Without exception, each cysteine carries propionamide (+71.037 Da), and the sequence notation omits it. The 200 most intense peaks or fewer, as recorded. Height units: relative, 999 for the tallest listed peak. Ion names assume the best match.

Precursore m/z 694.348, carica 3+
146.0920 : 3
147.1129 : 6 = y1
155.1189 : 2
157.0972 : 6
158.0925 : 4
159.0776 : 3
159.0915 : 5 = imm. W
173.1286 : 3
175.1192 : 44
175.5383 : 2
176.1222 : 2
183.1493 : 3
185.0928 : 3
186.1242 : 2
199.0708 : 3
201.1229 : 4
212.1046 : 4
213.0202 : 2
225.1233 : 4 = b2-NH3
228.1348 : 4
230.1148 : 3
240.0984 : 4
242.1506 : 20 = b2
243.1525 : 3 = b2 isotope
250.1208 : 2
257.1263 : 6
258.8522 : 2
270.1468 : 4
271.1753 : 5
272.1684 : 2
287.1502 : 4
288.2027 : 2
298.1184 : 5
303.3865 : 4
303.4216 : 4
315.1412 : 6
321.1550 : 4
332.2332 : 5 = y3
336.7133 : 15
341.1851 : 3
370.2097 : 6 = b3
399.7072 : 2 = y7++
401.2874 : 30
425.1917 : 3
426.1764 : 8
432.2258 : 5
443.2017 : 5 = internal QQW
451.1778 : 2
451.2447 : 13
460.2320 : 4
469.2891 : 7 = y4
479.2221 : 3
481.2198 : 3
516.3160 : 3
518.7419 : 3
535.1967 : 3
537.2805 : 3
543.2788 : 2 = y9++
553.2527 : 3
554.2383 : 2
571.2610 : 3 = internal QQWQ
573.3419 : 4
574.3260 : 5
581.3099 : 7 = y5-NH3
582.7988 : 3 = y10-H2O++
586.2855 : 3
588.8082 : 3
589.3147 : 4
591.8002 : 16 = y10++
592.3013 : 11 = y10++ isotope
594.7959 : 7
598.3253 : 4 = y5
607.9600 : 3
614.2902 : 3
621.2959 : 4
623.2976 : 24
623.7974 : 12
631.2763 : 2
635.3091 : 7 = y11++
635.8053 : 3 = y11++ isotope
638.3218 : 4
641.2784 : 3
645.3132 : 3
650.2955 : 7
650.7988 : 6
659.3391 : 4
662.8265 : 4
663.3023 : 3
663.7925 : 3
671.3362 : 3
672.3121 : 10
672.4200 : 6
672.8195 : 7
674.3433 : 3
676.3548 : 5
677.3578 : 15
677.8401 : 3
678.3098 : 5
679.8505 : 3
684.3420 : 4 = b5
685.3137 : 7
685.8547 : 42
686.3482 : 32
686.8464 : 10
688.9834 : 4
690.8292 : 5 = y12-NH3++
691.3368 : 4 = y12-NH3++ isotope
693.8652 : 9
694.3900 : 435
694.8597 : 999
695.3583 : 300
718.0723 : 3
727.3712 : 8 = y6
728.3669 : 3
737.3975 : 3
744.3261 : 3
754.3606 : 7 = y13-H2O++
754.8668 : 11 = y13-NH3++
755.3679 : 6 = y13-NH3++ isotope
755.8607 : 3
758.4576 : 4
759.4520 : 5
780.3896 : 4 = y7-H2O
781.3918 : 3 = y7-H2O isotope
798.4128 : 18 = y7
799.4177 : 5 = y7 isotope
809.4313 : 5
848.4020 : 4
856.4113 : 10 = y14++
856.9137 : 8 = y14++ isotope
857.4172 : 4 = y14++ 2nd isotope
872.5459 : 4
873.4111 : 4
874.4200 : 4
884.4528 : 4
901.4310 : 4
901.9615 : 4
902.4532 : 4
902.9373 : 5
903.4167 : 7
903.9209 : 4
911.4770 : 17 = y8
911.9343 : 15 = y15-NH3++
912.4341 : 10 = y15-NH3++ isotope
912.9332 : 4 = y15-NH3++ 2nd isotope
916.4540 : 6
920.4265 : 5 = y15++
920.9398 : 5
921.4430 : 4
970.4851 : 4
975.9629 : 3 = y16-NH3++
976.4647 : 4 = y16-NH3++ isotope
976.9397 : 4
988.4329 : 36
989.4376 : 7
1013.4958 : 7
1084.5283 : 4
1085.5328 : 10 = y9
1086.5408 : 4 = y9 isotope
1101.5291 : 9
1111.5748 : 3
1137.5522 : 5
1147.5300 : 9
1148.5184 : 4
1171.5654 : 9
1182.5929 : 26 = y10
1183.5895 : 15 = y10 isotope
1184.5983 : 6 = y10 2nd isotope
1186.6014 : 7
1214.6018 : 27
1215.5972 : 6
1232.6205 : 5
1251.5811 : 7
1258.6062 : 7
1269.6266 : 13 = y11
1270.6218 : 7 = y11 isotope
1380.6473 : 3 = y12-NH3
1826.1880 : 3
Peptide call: IQQWQQSPCIAEEHGKK
How sure: 0.99
Molecular formula: C90H141N27O28S; Monoisotopic mass: 2080.0160 Da; Bonds covered: 13 of 16; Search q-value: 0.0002; From protein: CXXC-type zinc finger protein 1 (CXXC1, Q9P0U4); Measured neutral mass: 2080.022 Da

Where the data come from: The sample was obtained from Homo sapiens. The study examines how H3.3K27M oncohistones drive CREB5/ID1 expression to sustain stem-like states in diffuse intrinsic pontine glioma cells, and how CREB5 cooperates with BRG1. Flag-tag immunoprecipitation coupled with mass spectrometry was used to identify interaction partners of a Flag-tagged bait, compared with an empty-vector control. Conditions of this sample: material: anti-Flag immunoprecipitate from whole-cell lysate; extract: Flag affinity pull-down, SDS-PAGE gel bands. Proteins were cut into peptides with trypsin. Acquired on Q Exactive HF with HCD.